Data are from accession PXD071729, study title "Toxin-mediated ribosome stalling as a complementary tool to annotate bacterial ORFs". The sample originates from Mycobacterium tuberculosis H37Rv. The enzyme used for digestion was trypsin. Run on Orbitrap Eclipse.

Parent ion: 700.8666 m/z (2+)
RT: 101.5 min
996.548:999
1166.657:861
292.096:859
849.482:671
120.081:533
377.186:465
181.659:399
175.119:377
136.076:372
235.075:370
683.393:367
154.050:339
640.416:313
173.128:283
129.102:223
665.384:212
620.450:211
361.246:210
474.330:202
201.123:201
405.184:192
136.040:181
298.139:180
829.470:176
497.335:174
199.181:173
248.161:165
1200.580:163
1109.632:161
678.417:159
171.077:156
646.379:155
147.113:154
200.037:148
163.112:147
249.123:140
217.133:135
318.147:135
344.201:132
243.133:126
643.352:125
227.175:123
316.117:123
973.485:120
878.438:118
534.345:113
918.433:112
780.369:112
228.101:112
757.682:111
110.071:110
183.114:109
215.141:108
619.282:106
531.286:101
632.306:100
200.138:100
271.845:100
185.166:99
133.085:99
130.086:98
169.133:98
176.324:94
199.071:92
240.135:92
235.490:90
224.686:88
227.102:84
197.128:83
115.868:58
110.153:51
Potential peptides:
1. SM[Oxidation]GLFGNGFLLTK 99%
Modifications: oxidation on M2 | Formula: C64H101N15O18S | Calculated mass: 1399.7170 Da | Explained intensity: 45% | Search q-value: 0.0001 | Neutral mass: 1399.719 Da | Order not fixed by the main ion series: S1-M2, G6-N7, G8-F9
Fragment assignments:
mz,ion
120.08,imm(F)
129.10,y1-18
130.09,y1-17
147.11,y1
171.08,b2-64
235.08,b2
248.16,y2
292.10,b3
318.15,int M[Oxidation]GL
361.25,y3
377.19,a4
405.18,b4
474.33,y4
678.42,y6
849.48,y8
996.55,y9
1109.63,y10
1166.66,y11